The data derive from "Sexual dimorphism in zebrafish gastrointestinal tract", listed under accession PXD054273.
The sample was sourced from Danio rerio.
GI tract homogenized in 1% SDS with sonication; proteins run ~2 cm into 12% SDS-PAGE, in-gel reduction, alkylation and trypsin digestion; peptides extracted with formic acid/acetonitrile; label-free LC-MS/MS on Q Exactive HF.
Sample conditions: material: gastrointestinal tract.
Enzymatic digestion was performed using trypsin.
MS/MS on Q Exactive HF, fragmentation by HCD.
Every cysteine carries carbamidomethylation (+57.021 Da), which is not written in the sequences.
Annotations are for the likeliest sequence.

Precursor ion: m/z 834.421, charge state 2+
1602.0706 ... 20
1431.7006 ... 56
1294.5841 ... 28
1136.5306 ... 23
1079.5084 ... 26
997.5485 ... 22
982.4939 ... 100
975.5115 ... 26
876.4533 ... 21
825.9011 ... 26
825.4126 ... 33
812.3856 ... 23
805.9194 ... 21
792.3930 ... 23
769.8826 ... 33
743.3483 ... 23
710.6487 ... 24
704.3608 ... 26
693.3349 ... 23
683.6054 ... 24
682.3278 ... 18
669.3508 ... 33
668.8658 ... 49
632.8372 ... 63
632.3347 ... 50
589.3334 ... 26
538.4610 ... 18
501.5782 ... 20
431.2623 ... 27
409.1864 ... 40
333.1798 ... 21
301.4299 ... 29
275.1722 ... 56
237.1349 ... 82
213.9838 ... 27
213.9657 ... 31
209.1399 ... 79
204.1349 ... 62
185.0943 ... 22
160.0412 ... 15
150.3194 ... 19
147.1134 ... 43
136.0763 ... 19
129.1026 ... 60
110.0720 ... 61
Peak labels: no ion series assigned
Best match: unassigned